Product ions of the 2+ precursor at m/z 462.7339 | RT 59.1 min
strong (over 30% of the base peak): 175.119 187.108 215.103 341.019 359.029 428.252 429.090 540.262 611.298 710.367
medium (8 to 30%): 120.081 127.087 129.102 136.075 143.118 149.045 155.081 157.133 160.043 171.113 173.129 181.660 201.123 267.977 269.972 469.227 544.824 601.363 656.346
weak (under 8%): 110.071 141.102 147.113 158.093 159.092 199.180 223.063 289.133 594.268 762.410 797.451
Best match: DVVAAYMR [99%]
Molecular formula: C40H65N11O12S
Share of listed intensity explained: 47%
Bonds covered: 5 of 7
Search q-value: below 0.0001
Species: Mycobacterium tuberculosis
Measured neutral mass: 923.453 Da
Assignments: {"187.108": "a2", "611.298": "y5", "710.367": "y6", "540.262": "y4", "175.119": "y1", "215.103": "b2", "136.075": "immonium Y", "143.118": "int(VA-CO)", "171.113": "int(VA)", "469.227": "y3", "289.133": "y2-NH3", "594.268": "y5-NH3", "158.093": "y1-NH3"}

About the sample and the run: The sample comes from Mycobacterium tuberculosis H37Rv. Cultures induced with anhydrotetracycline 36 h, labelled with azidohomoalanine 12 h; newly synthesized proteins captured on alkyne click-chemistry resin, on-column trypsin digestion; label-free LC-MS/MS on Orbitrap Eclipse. Proteins were proteolysed with trypsin. Note that the instrument was Orbitrap Eclipse.